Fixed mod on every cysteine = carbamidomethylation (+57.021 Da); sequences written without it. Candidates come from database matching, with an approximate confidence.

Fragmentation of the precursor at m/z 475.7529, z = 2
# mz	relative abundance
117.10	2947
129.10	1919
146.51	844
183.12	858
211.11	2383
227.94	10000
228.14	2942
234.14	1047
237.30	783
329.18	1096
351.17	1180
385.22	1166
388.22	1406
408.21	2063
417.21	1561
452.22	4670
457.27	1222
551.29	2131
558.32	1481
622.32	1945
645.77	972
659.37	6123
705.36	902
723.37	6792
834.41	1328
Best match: VQTAVTM[Oxidation]GK (confidence 99%)
Modifications: oxidation on M7 | Elemental formula: C39H71N11O14S | Calculated mass: 949.4903 Da | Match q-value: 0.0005 | Neutral mass: 949.491 Da | Order not shown by the fragments: V1-Q2, M7-K9
Fragment assignments: 129.10 y1-H2O+, 211.11 b2-NH3+, 228.14 b2+, 329.18 b3+, 351.17 y3+, 388.22 y4-CH4SO+, 417.21 y8-H2O++, 452.22 y4+, 551.29 y5+, 622.32 y6+, 659.37 y7-CH4SO+, 705.36 y7-H2O+, 723.37 y7+, 834.41 y8-NH3+

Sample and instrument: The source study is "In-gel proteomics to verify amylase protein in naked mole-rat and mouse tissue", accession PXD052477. Species listed for the study: Mus musculus and Heterocephalus glaber. Conditions of this sample: extract: in-gel tryptic digest. The proteins had been digested by trypsin. Tandem mass spectra were obtained on Orbitrap Exploris 480 by means of HCD fragmentation.